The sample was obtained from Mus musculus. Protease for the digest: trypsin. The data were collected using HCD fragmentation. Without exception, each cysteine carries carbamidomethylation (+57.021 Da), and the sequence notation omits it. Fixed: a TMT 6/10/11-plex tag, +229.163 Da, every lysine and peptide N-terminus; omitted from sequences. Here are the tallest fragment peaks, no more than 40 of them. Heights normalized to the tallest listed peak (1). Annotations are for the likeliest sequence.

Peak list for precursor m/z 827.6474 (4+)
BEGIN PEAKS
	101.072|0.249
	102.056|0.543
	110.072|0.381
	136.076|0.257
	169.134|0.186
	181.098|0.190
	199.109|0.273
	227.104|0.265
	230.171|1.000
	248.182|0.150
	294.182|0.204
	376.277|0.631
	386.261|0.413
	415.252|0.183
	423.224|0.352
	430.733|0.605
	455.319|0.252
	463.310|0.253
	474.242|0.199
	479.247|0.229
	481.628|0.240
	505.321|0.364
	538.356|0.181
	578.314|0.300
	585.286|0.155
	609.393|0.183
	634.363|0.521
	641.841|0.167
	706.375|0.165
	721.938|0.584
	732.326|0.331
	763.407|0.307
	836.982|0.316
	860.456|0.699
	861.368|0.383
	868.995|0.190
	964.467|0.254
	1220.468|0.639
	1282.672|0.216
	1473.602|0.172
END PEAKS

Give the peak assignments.
102.056 immonium E; 199.109 internal EP-CO; 227.104 internal EP; 230.171 cleaved tag; 294.182 internal PPV; 376.277 y(1); 423.224 internal PPVE; 430.733 y(5)++; 455.319 internal PK; 474.242 b(2); 505.321 y(2); 634.363 y(3); 641.841 y(9)++; 732.326 b(4); 763.407 y(4); 860.456 y(5); 861.368 b(5); 868.995 y(11)++; 964.467 b(13)-H3PO4++; 1220.468 b(8); 1282.672 y(9); 1473.602 b(11)-H3PO4

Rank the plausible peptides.
1. EDEEEEDDVAT[Phospho]PKPPVEPEEEK - confident, 99%

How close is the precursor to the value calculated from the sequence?
Compared with the calculated m/z (827.6454), the error amounts to +2.4 ppm.